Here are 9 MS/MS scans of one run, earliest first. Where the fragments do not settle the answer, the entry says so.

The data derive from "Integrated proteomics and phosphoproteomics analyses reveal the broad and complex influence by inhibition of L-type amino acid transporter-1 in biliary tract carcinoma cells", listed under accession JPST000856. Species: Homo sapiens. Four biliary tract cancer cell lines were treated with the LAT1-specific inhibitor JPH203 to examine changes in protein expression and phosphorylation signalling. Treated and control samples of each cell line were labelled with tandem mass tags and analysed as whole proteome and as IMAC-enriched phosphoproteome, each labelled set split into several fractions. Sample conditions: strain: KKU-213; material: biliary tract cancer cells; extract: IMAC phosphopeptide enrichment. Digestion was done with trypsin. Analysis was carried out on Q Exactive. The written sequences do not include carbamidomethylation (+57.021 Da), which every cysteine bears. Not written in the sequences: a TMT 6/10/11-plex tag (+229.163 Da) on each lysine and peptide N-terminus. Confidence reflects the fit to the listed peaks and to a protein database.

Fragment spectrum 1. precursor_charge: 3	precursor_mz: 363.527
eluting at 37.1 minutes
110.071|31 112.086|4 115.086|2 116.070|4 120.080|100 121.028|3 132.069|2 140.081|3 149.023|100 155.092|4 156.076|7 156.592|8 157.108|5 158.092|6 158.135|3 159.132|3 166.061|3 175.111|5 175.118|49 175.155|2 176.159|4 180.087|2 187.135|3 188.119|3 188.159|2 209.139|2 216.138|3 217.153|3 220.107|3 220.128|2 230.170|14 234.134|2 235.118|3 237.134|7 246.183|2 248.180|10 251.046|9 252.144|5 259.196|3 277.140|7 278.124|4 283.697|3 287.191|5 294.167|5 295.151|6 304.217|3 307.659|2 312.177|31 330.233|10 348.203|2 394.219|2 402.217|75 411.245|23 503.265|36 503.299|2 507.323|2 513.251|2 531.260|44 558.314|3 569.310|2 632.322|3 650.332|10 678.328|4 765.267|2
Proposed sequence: GDEFVHR, probability 0.99
Molecular formula: C45[13C]4H74N13[15N]O14
Bonds covered: 6 of 6
Organism: Homo sapiens
Labelled peaks:
110.071|31(imm. H) 112.086|4(imm. R-NH3) 115.086|2(?) 116.070|4(?) 120.080|100(imm. F) 121.028|3(?) 132.069|2(?) 140.081|3(?) 149.023|100(?) 155.092|4(?) 156.076|7(?) 156.592|8(y2++) 157.108|5(y1-H2O) 158.092|6(y1-NH3) 158.135|3(?) 159.132|3(?) 166.061|3(?) 175.111|5(?) 175.118|49(y1) 175.155|2(?) 176.159|4(?) 180.087|2(?) 187.135|3(?) 188.119|3(?) 188.159|2(?) 209.139|2(int VH-CO) 216.138|3(?) 217.153|3(?) 220.107|3(?) 220.128|2(?) 230.170|14(cleaved tag) 234.134|2(?) 235.118|3(?) 237.134|7(int VH) 246.183|2(?) 248.180|10(?) 251.046|9(?) 252.144|5(?) 259.196|3(a1) 277.140|7(?) 278.124|4(?) 283.697|3(?) 287.191|5(b1) 294.167|5(y2-H2O) 295.151|6(y2-NH3) 304.217|3(?) 307.659|2(?) 312.177|31(y2) 330.233|10(?) 348.203|2(?) 394.219|2(y3-NH3) 402.217|75(b2) 411.245|23(y3) 503.265|36(a3) 503.299|2(?) 507.323|2(?) 513.251|2(b3-H2O) 531.260|44(b3) 558.314|3(y4) 569.310|2(?) 632.322|3(?) 650.332|10(a4) 678.328|4(b4) 765.267|2(?)

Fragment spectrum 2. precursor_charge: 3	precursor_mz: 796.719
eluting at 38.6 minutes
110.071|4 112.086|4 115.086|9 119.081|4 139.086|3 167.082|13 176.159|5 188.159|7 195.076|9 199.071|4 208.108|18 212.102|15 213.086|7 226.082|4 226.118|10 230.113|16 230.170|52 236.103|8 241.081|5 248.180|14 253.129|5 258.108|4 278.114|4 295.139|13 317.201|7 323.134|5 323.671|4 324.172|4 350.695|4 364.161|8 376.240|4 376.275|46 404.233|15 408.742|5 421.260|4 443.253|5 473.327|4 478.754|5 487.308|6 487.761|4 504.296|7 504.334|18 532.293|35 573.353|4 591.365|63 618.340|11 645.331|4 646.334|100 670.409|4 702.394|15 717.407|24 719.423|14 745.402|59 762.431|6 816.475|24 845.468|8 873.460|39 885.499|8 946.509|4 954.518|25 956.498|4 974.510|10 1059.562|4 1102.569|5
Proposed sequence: SSQNVQTQESSS[Phospho]PQSQK, probability 0.95
Molecular formula: C88[13C]8H161N26[15N]2O40P
Bonds covered: 13 of 16
Organism: Homo sapiens
Labelled peaks:
110.071|4(?) 112.086|4(?) 115.086|9(?) 119.081|4(?) 139.086|3(?) 167.082|13(?) 176.159|5(?) 188.159|7(?) 195.076|9(?) 199.071|4(?) 208.108|18(?) 212.102|15(int QT-H2O) 213.086|7(?) 226.082|4(?) 226.118|10(int PQ) 230.113|16(int QT) 230.170|52(cleaved tag) 236.103|8(?) 241.081|5(?) 248.180|14(?) 253.129|5(?) 258.108|4(int QE) 278.114|4(?) 295.139|13(?) 317.201|7(b1) 323.134|5(?) 323.671|4(?) 324.172|4(?) 350.695|4(?) 364.161|8(?) 376.240|4(a2) 376.275|46(y1) 404.233|15(b2) 408.742|5(y5++) 421.260|4(?) 443.253|5(y6-H3PO4++) 473.327|4(?) 478.754|5(?) 487.308|6(y2-NH3) 487.761|4(?) 504.296|7(a3) 504.334|18(y2) 532.293|35(b3) 573.353|4(y3-H2O) 591.365|63(y3) 618.340|11(a4) 645.331|4(?) 646.334|100(b4) 670.409|4(?) 702.394|15(y4-NH3) 717.407|24(a5) 719.423|14(y4) 745.402|59(b5) 762.431|6(?) 816.475|24(y5) 845.468|8(a6) 873.460|39(b6) 885.499|8(y6-H3PO4) 946.509|4(a7) 954.518|25(?) 956.498|4(b7-H2O) 974.510|10(b7) 1059.562|4(y8-H3PO4) 1102.569|5(b8)

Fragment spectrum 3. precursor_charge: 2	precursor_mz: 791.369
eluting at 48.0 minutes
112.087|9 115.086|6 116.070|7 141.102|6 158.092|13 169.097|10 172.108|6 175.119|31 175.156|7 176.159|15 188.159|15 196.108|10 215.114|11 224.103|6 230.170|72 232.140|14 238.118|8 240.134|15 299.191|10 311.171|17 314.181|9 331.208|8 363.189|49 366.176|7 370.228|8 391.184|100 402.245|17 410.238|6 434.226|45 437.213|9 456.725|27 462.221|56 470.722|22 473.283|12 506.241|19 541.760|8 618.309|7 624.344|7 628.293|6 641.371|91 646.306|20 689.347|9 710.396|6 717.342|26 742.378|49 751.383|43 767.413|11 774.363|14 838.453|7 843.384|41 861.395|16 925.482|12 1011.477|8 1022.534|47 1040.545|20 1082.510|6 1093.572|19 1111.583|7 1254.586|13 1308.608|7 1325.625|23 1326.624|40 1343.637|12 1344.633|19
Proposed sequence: CAPSAGS[Phospho]PAAAVGR at M+1, probability 0.99
Molecular formula: C59[13C]4H107N19[15N]O23PS
Bonds covered: 6 of 13
Organism: Homo sapiens
Labelled peaks:
112.087|9(imm. R-NH3) 115.086|6(?) 116.070|7(?) 141.102|6(?) 158.092|13(y1-NH3) 169.097|10(?) 172.108|6(?) 175.119|31(y1) 175.156|7(?) 176.159|15(?) 188.159|15(?) 196.108|10(?) 215.114|11(y2-NH3) 224.103|6(?) 230.170|72(cleaved tag) 232.140|14(y2) 238.118|8(?) 240.134|15(int PAA) 299.191|10(?) 311.171|17(int PAAA) 314.181|9(y3-NH3) 331.208|8(y3) 363.189|49(?) 366.176|7(?) 370.228|8(?) 391.184|100(?) 402.245|17(y4) 410.238|6(int PAAAV) 434.226|45(?) 437.213|9(?) 456.725|27(?) 462.221|56(?) 470.722|22(?) 473.283|12(y5) 506.241|19(?) 541.760|8(?) 618.309|7(?) 624.344|7(y7-NH3) 628.293|6(?) 641.371|91(y7) 646.306|20(?) 689.347|9(?) 710.396|6(y8-H3PO4) 717.342|26(?) 742.378|49(?) 751.383|43(?) 767.413|11(y9-H3PO4) 774.363|14(?) 838.453|7(y10-H3PO4) 843.384|41(?) 861.395|16(?) 925.482|12(y11-H3PO4) 1011.477|8(?) 1022.534|47(y12-H3PO4) 1040.545|20(?) 1082.510|6(?) 1093.572|19(y13-H3PO4) 1111.583|7(?) 1254.586|13(?) 1308.608|7(?) 1325.625|23(?) 1326.624|40(?) 1343.637|12(?) 1344.633|19(?)

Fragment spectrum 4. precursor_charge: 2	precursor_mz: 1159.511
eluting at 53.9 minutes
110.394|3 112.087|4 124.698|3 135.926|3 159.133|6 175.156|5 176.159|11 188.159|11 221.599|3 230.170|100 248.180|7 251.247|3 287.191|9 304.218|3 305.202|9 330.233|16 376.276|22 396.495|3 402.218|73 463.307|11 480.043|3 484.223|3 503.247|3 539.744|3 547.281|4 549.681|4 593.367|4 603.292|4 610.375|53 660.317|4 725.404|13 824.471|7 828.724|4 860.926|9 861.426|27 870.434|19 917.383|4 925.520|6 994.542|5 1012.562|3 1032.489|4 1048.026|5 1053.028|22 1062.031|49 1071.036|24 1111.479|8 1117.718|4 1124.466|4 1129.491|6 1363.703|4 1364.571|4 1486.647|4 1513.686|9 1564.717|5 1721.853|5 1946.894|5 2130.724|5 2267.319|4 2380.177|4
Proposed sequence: GN[Deamidated]GS[Phospho]GGS[Phospho]RENSTVDFSK, probability 0.85; other, probability 0.15
Molecular formula: C83[13C]8H148N24[15N]2O40P2
Bonds covered: 8 of 16
Organism: Homo sapiens
Labelled peaks:
110.394|3(?) 112.087|4(imm. R-NH3) 124.698|3(?) 135.926|3(?) 159.133|6(?) 175.156|5(?) 176.159|11(?) 188.159|11(?) 221.599|3(?) 230.170|100(cleaved tag) 248.180|7(?) 251.247|3(?) 287.191|9(b1) 304.218|3(?) 305.202|9(?) 330.233|16(?) 376.276|22(y1) 396.495|3(?) 402.218|73(b2) 463.307|11(y2) 480.043|3(?) 484.223|3(?) 503.247|3(?) 539.744|3(?) 547.281|4(?) 549.681|4(?) 593.367|4(?) 603.292|4(?) 610.375|53(y3) 660.317|4(?) 725.404|13(y4) 824.471|7(y5) 828.724|4(?) 860.926|9(?) 861.426|27(?) 870.434|19(?) 917.383|4(?) 925.520|6(y6) 994.542|5(y7-H2O) 1012.562|3(?) 1032.489|4(?) 1048.026|5(?) 1053.028|22(?) 1062.031|49(?) 1071.036|24(?) 1111.479|8(?) 1117.718|4(?) 1124.466|4(?) 1129.491|6(?) 1363.703|4(?) 1364.571|4(?) 1486.647|4(?) 1513.686|9(?) 1564.717|5(?) 1721.853|5(?) 1946.894|5(?) 2130.724|5(?) 2267.319|4(?) 2380.177|4(?)

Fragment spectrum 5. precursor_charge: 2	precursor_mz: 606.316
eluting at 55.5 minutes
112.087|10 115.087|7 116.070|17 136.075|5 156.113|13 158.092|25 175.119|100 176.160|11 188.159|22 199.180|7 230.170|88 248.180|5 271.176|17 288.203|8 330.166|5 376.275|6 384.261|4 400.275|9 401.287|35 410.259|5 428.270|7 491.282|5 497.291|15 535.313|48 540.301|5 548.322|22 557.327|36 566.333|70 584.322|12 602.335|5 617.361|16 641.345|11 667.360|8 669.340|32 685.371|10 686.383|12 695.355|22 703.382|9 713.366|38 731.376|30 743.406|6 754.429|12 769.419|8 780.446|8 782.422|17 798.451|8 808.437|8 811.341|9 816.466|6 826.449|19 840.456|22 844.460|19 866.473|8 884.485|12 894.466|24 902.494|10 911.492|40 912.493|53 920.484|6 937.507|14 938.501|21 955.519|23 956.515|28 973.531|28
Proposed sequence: PTS[Phospho]SELLR, probability 0.95
Molecular formula: C46[13C]4H88N12[15N]O19P
Bonds covered: 5 of 7
Organism: Homo sapiens
Labelled peaks:
112.087|10(imm. R-NH3) 115.087|7(?) 116.070|17(?) 136.075|5(?) 156.113|13(?) 158.092|25(y1-NH3) 175.119|100(y1) 176.160|11(?) 188.159|22(?) 199.180|7(?) 230.170|88(cleaved tag) 248.180|5(?) 271.176|17(y2-NH3) 288.203|8(y2) 330.166|5(int SEL) 376.275|6(?) 384.261|4(y3-NH3) 400.275|9(a2) 401.287|35(y3) 410.259|5(b2-H2O) 428.270|7(b2) 491.282|5(?) 497.291|15(b3-H3PO4) 535.313|48(?) 540.301|5(?) 548.322|22(?) 557.327|36(parent-H3PO4++) 566.333|70(?) 584.322|12(b4-H3PO4) 602.335|5(?) 617.361|16(y5) 641.345|11(?) 667.360|8(?) 669.340|32(?) 685.371|10(?) 686.383|12(y6-H3PO4) 695.355|22(?) 703.382|9(?) 713.366|38(b5-H3PO4) 731.376|30(?) 743.406|6(?) 754.429|12(?) 769.419|8(?) 780.446|8(?) 782.422|17(?) 798.451|8(?) 808.437|8(?) 811.341|9(b5) 816.466|6(?) 826.449|19(b6-H3PO4) 840.456|22(?) 844.460|19(?) 866.473|8(?) 884.485|12(?) 894.466|24(?) 902.494|10(?) 911.492|40(?) 912.493|53(?) 920.484|6(?) 937.507|14(?) 938.501|21(?) 955.519|23(?) 956.515|28(?) 973.531|28(?)

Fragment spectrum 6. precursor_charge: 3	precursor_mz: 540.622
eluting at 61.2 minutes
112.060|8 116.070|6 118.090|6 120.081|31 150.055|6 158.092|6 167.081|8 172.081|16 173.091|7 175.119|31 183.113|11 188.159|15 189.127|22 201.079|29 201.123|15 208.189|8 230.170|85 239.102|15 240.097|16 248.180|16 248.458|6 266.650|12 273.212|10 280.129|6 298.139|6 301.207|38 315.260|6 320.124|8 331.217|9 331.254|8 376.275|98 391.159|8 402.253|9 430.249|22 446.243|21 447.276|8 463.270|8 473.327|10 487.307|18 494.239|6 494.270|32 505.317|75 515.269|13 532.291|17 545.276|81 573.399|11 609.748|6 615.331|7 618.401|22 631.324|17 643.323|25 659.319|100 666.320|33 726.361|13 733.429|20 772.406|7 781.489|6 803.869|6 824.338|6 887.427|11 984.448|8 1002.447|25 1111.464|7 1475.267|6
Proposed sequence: AEDNLDDLEK, probability 0.99
Molecular formula: C63[13C]8H116N14[15N]2O26
Bonds covered: 9 of 9
Organism: Homo sapiens
Labelled peaks:
112.060|8(?) 116.070|6(?) 118.090|6(?) 120.081|31(?) 150.055|6(?) 158.092|6(?) 167.081|8(?) 172.081|16(?) 173.091|7(?) 175.119|31(?) 183.113|11(?) 188.159|15(?) 189.127|22(?) 201.079|29(?) 201.123|15(?) 208.189|8(?) 230.170|85(cleaved tag) 239.102|15(?) 240.097|16(?) 248.180|16(?) 248.458|6(?) 266.650|12(?) 273.212|10(a1) 280.129|6(?) 298.139|6(?) 301.207|38(b1) 315.260|6(?) 320.124|8(?) 331.217|9(?) 331.254|8(?) 376.275|98(y1) 391.159|8(?) 402.253|9(a2) 430.249|22(b2) 446.243|21(?) 447.276|8(?) 463.270|8(?) 473.327|10(?) 487.307|18(y2-H2O) 494.239|6(?) 494.270|32(?) 505.317|75(y2) 515.269|13(?) 532.291|17(?) 545.276|81(b3) 573.399|11(?) 609.748|6(?) 615.331|7(?) 618.401|22(y3) 631.324|17(a4) 643.323|25(?) 659.319|100(b4) 666.320|33(?) 726.361|13(?) 733.429|20(y4) 772.406|7(b5) 781.489|6(?) 803.869|6(?) 824.338|6(?) 887.427|11(b6) 984.448|8(b7-H2O) 1002.447|25(b7) 1111.464|7(?) 1475.267|6(?)

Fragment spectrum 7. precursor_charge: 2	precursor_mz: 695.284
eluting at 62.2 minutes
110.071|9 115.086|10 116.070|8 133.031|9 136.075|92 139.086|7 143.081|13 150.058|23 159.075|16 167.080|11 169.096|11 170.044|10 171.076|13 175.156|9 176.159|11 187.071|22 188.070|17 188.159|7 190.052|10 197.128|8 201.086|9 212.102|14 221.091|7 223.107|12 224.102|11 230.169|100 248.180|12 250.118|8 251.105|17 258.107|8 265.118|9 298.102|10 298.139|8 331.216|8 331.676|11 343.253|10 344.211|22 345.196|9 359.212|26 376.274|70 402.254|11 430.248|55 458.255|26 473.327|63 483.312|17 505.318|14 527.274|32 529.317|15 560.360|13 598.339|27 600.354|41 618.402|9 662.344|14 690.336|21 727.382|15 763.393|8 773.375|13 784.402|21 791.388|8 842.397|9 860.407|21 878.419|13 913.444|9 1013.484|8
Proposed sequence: NNS[Phospho]YTSYTM, probability 0.85; NNSYT[Phospho]SYTM, probability 0.10; NNSYTS[Phospho]YTM, probability 0.05
The peaks do not settle the modification site.
Molecular formula: C53[13C]4H86N12[15N]O23PS
Bonds covered: 4 of 8
Organism: Homo sapiens
Labelled peaks for the leading candidate:
110.071|9(?) 115.086|10(?) 116.070|8(?) 133.031|9(?) 136.075|92(imm. Y) 139.086|7(?) 143.081|13(?) 150.058|23(y1) 159.075|16(?) 167.080|11(?) 169.096|11(?) 170.044|10(?) 171.076|13(?) 175.156|9(?) 176.159|11(?) 187.071|22(?) 188.070|17(?) 188.159|7(?) 190.052|10(?) 197.128|8(?) 201.086|9(?) 212.102|14(?) 221.091|7(?) 223.107|12(?) 224.102|11(?) 230.169|100(cleaved tag) 248.180|12(?) 250.118|8(?) 251.105|17(y2) 258.107|8(?) 265.118|9(?) 298.102|10(?) 298.139|8(?) 331.216|8(?) 331.676|11(?) 343.253|10(?) 344.211|22(b1) 345.196|9(?) 359.212|26(?) 376.274|70(?) 402.254|11(?) 430.248|55(?) 458.255|26(b2) 473.327|63(?) 483.312|17(?) 505.318|14(?) 527.274|32(b3-H3PO4) 529.317|15(?) 560.360|13(?) 598.339|27(?) 600.354|41(?) 618.402|9(?) 662.344|14(?) 690.336|21(b4-H3PO4) 727.382|15(?) 763.393|8(?) 773.375|13(?) 784.402|21(?) 791.388|8(b5-H3PO4) 842.397|9(?) 860.407|21(?) 878.419|13(b6-H3PO4) 913.444|9(?) 1013.484|8(?)

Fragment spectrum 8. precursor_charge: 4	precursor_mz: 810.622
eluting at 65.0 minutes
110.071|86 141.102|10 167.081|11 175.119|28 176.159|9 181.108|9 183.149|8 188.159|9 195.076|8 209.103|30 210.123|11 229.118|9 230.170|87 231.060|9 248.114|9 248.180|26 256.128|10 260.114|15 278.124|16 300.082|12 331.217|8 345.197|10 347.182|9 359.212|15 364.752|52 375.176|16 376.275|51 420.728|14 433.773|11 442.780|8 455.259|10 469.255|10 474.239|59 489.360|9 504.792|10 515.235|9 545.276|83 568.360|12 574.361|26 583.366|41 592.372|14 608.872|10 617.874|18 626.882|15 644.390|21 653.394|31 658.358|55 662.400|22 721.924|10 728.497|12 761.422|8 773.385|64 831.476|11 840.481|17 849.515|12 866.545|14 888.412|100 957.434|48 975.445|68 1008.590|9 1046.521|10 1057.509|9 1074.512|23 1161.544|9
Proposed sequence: EDALDDSVSSS[Phospho]S[Phospho]VHASPLASS[Phospho]PVRK, probability 0.20; EDALDDSVSS[Phospho]SS[Phospho]VHASPLASS[Phospho]PVRK, probability 0.15; EDALDDSVSS[Phospho]S[Phospho]SVHASPLASS[Phospho]PVRK, probability 0.15; EDALDDSVSSS[Phospho]S[Phospho]VHAS[Phospho]PLASSPVRK, probability 0.10; other, probability 0.40
The peaks do not settle the modification site.
Labelled peaks for the leading candidate:
110.071|86(imm. H) 141.102|10(?) 167.081|11(?) 175.119|28(?) 176.159|9(?) 181.108|9(int HA-CO) 183.149|8(?) 188.159|9(?) 195.076|8(?) 209.103|30(int HA) 210.123|11(?) 229.118|9(int LD) 230.170|87(cleaved tag) 231.060|9(int DD) 248.114|9(?) 248.180|26(?) 256.128|10(int ASP) 260.114|15(?) 278.124|16(?) 300.082|12(?) 331.217|8(a1) 345.197|10(?) 347.182|9(?) 359.212|15(b1) 364.752|52(y4++) 375.176|16(?) 376.275|51(y1) 420.728|14(?) 433.773|11(?) 442.780|8(y6-H3PO4++) 455.259|10(?) 469.255|10(?) 474.239|59(b2) 489.360|9(?) 504.792|10(?) 515.235|9(?) 545.276|83(b3) 568.360|12(?) 574.361|26(?) 583.366|41(y9-H3PO4++) 592.372|14(?) 608.872|10(?) 617.874|18(?) 626.882|15(y10-H3PO4++) 644.390|21(?) 653.394|31(?) 658.358|55(b4) 662.400|22(y11-H3PO4++) 721.924|10(?) 728.497|12(y4) 761.422|8(?) 773.385|64(b5) 831.476|11(?) 840.481|17(?) 849.515|12(?) 866.545|14(?) 888.412|100(b6) 957.434|48(b7-H2O) 975.445|68(b7) 1008.590|9(?) 1046.521|10(a8) 1057.509|9(?) 1074.512|23(b8) 1161.544|9(b9)

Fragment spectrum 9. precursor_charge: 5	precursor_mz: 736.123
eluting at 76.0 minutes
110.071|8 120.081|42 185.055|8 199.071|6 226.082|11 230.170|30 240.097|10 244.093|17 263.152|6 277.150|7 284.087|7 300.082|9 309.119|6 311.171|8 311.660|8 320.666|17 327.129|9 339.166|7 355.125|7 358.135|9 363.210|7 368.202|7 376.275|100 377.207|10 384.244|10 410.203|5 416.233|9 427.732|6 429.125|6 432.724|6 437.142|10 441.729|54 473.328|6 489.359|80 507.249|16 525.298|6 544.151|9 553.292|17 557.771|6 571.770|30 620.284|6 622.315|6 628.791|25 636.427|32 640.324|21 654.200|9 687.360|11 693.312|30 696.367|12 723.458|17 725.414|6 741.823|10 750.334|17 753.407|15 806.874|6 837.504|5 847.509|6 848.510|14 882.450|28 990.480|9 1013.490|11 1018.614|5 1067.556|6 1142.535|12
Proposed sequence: EGHSLEMENENLVEN[Deamidated]GADS[Phospho]DEDDNSFLK, probability 0.65; EGHSLEMENENLVENGADS[Phospho]DEDDNSFLK at M+1, probability 0.25
The 1 Da shift has two readings: isotope or deamidation.
Organism: Homo sapiens
Labelled peaks for the leading candidate:
110.071|8(imm. H) 120.081|42(imm. F) 185.055|8(?) 199.071|6(?) 226.082|11(int EN-H2O) 230.170|30(cleaved tag) 240.097|10(?) 244.093|17(int EN) 263.152|6(?) 277.150|7(b3++) 284.087|7(?) 300.082|9(?) 309.119|6(?) 311.171|8(?) 311.660|8(b4-H2O++) 320.666|17(b4++) 327.129|9(?) 339.166|7(?) 355.125|7(?) 358.135|9(int NEN) 363.210|7(?) 368.202|7(b5-H2O++) 376.275|100(y1) 377.207|10(b5++) 384.244|10(?) 410.203|5(?) 416.233|9(b2) 427.732|6(?) 429.125|6(?) 432.724|6(b6-H2O++) 437.142|10(?) 441.729|54(b6++) 473.328|6(?) 489.359|80(y2) 507.249|16(b7++) 525.298|6(a3) 544.151|9(?) 553.292|17(b3) 557.771|6(?) 571.770|30(b8++) 620.284|6(b9-NH3++) 622.315|6(b4-H2O) 628.791|25(b9++) 636.427|32(y3) 640.324|21(b4) 654.200|9(?) 687.360|11(?) 693.312|30(b10++) 696.367|12(?) 723.458|17(y4) 725.414|6(a5) 741.823|10(b11-NH3++) 750.334|17(b11++) 753.407|15(b5) 806.874|6(b12++) 837.504|5(y5) 847.509|6(?) 848.510|14(?) 882.450|28(b6) 990.480|9(?) 1013.490|11(b7) 1018.614|5(?) 1067.556|6(y7) 1142.535|12(b8)